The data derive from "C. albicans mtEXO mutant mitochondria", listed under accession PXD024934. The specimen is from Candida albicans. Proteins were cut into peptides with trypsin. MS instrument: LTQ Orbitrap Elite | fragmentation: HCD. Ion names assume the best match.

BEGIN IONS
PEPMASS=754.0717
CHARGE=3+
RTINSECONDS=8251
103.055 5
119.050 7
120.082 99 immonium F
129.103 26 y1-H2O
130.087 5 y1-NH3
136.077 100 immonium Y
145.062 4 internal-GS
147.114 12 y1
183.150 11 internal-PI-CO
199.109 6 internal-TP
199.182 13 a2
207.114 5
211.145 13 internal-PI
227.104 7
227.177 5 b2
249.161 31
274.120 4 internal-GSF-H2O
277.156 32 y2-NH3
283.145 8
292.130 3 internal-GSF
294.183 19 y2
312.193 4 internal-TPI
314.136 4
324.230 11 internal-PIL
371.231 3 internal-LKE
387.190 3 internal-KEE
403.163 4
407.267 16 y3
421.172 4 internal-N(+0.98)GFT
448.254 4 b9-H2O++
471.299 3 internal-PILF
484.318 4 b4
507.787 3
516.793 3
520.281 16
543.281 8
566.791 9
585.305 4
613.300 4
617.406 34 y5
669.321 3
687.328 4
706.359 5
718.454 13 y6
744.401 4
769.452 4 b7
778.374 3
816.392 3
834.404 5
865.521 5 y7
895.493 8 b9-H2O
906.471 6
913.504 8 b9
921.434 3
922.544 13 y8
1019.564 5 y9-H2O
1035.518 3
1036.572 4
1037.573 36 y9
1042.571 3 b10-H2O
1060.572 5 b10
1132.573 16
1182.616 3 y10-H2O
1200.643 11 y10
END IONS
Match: ILKEEGVGSFYN(+0.98)GFTPILFK [99%]
PTMs: deamidation on N12 | Monoisotopic mass: 2259.1827 Da | Precursor mass error: +4.7 ppm | Explained intensity: 76% | Bonds covered: 13 of 19